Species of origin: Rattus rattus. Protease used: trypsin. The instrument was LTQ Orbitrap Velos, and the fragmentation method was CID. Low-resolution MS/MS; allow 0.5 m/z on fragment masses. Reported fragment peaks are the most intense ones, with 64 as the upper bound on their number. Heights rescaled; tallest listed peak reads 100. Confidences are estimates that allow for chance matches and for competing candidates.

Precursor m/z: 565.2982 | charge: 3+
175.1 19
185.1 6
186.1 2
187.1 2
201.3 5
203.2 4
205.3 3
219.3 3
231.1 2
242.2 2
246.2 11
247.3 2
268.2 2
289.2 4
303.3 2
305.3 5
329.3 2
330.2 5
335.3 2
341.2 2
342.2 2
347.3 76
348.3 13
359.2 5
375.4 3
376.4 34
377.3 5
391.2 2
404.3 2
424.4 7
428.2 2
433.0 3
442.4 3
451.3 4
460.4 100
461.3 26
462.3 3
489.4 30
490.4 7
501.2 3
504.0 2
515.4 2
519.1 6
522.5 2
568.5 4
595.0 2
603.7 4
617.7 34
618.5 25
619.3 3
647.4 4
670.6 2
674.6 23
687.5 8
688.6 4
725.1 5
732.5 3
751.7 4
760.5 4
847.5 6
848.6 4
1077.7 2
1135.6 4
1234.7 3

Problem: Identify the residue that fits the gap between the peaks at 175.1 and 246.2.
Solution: A residue mass of 71.0, that of alanine (A), matches the observed gap of 71.1.

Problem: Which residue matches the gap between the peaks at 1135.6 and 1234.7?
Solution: The separation is 99.1, consistent with valine (V) at residue mass 99.1.

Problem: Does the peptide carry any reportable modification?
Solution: Yes, it bears an iTRAQ 8-plex tag on the N-terminus and carbamidomethylation on C6.

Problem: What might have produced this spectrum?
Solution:
1. (itraq8)-AIQDDC(cam)QVITAR, firm, 99%

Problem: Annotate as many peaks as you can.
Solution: y1 = 175.1, y2 = 246.2, y3-NH3 = 330.2, y3 = 347.3, b1 = 376.4, b1 iso1 = 377.3, y4-H2O = 442.4, y4 = 460.4, y4 iso1 = 461.3, b2 = 489.4, b2 iso1 = 490.4, b7²⁺ = 568.5, b8²⁺ = 617.7, b9²⁺ = 674.6, y6 = 687.5, y6 iso1 = 688.6, b10²⁺ = 725.1, b4 = 732.5, b11²⁺ = 760.5, y9 = 1077.7, b7 = 1135.6, b8 = 1234.7

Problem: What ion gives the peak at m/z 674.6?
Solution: The peak at m/z 674.6 comes from b9²⁺, that is, the first 9 residues (AIQDDCQVI), charge 2+.